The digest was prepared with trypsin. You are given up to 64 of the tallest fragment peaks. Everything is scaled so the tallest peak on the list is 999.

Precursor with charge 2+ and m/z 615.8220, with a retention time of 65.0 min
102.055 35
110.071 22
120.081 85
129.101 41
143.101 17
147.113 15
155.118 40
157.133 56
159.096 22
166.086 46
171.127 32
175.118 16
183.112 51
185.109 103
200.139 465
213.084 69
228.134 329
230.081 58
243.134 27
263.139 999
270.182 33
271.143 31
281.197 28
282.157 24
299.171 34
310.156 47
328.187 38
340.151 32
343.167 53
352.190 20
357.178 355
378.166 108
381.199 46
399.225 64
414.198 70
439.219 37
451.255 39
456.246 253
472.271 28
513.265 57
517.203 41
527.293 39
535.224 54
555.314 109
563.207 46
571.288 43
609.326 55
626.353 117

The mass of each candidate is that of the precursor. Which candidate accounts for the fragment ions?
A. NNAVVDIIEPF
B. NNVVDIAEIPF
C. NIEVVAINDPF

Option C. Matched ions (b and y): 2 for A, 2 for B and 8 for C.

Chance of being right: 99%
Ion assignments: imm. E (102.055), imm. F (120.081), y1 (166.086), a2 (200.139), b2 (228.134), internal IE (243.134), y2 (263.139), internal VVA (270.182), internal AIN (299.171), internal EVV (328.187), b3-NH3 (340.151), b3 (357.178), y3 (378.166), internal EVVA (399.225), internal AIND (414.198), b4-NH3 (439.219), b4 (456.246), b5 (555.314), b6-NH3 (609.326), b6 (626.353)